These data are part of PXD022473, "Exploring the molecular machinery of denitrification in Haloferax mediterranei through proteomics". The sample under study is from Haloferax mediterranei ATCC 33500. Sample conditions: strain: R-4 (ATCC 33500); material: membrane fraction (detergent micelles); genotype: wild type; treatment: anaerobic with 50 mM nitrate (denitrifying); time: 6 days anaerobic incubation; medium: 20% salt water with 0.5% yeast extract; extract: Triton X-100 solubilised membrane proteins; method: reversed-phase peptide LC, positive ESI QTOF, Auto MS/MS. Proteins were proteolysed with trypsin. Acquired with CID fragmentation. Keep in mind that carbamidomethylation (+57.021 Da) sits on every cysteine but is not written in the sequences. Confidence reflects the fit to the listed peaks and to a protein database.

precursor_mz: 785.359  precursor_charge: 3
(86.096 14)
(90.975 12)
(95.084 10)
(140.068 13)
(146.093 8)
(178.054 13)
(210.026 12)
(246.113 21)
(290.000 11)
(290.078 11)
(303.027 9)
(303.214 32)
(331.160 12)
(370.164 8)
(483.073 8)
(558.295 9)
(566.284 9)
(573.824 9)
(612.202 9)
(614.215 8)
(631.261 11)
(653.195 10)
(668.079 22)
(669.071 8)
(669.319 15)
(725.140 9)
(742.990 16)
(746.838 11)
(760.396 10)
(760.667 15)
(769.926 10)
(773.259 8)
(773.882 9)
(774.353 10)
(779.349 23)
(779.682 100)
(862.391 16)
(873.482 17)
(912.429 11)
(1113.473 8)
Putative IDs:
  QCENVCPNDTIQIVQDDKR with a sodium ion in place of a proton (+21.982 Da) (unlocalised) - 40%
Neutral mass: 2353.055 Da
Annotated peaks:
303.214	y2
760.396	y6
873.482	y7
773.882	y13-NH3^2
779.349	parent-H2O^3
779.682	parent-NH3^3
86.096	L/I immonium